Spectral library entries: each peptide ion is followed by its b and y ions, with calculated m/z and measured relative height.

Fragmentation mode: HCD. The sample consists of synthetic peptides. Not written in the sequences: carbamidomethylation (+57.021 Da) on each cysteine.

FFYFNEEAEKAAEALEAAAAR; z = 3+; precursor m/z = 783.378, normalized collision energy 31
175.119	13	y1
246.156	3	y2
295.144	75	b2
317.193	13	y3
388.230	13	y4
458.207	22	b3
459.267	36	y5
586.325	11	y12++
588.310	46	y6
686.365	6	y14++
688.812	5	b11++
701.394	27	y7
750.886	14	y15++
772.431	29	y8
815.408	18	y16++
872.429	50	y17++
901.474	27	y9
945.963	62	y18++
972.511	27	y10
1027.495	100	y19++
1043.548	30	y11
1101.029	9	y20++
1171.643	10	y12
1300.686	10	y13

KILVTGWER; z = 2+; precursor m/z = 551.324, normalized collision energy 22
175.119	5	y1
242.186	25	b2
304.162	2	y2
355.270	10	b3
430.735	2	y7++
454.339	16	b4
487.277	3	y8++
490.241	2	y3
547.262	20	y4
555.386	9	b5
648.310	35	y5
747.378	32	y6
860.462	100	y7
927.530	3	b8
973.547	57	y8

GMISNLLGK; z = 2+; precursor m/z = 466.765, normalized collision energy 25
147.113	4	y1
189.069	39	b2
204.134	18	y2
302.153	9	b3
317.218	8	y3
372.734	33	y7++
389.185	2	b4
430.302	3	y4
438.255	4	y8++
503.228	1	b5
544.345	12	y5
616.312	2	b6
631.377	100	y6
729.396	1	b7
744.461	98	y7

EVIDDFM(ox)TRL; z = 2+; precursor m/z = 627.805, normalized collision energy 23
132.102	2	y1
229.118	55	b2
288.203	7	y2
342.202	7	b3
389.251	12	y3
457.208	5	y7++
513.750	48	y8++
536.286	16	y4
562.258	5	b9++
563.284	2	y9++
572.256	3	b5
683.354	20	y5
719.325	1	b6
798.381	33	y6
866.360	1	b7
913.408	100	y7
1026.492	70	y8

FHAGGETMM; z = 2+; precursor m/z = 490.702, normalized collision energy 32
150.058	100	y1
281.099	17	y2
285.135	57	b2
350.656	2	b7++
356.172	28	b3
413.193	7	b4
416.176	5	b8++
470.215	10	b5
599.257	32	b6
700.305	53	b7
831.345	13	b8

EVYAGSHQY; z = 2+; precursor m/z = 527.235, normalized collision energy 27
182.081	3	y1
229.118	34	b2
310.140	6	y2
331.648	4	y6++
392.182	7	b3
413.180	27	y7++
447.199	15	y3
462.714	1	y8++
463.219	2	b4
534.231	10	y4
591.252	98	y5
662.289	87	y6
744.331	1	b7
825.353	100	y7
872.390	1	b8
924.421	2	y8

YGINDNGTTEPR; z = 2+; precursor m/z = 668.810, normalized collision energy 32
175.119	9	y1
221.092	33	b2
272.172	86	y2
334.176	7	b3
401.214	9	y3
448.219	6	b4
502.262	18	y4
563.246	6	b5
587.278	2	y11++
603.310	14	y5
660.331	49	y6
677.289	1	b6
774.374	52	y7
889.401	42	y8
1003.444	100	y9
1116.528	7	y10
1173.549	21	y11

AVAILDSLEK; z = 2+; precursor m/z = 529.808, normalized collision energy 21
147.113	5	y1
171.113	63	b2
242.150	41	b3
276.155	2	y2
355.234	23	b4
389.239	1	y3
409.237	3	y7++
444.755	15	y8++
468.318	6	b5
476.271	4	y4
494.290	4	y9++
591.298	20	y5
704.383	58	y6
817.467	31	y7
888.504	100	y8
912.504	1	b9

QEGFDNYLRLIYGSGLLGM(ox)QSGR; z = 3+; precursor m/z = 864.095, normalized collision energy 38
175.119	43	y1
232.140	26	y2
258.108	49	b2
297.637	7	y5++
315.130	20	b3
319.172	26	y3
382.690	8	y7++
447.231	34	y4
562.262	10	b9++
594.266	14	y5
618.804	5	b10++
651.288	100	y6
734.385	5	y14++
764.372	48	y7
812.435	11	y15++
868.977	4	y16++
877.456	8	y8
934.477	15	y9
1007.531	14	y18++
1021.510	10	y10
1065.044	10	y19++
1078.531	28	y11
1123.517	5	b9
1136.557	17	b20++
1138.578	5	y20++
1167.089	14	y21++
1236.601	5	b10
1241.594	20	y12
1349.685	7	b11
1467.762	5	y14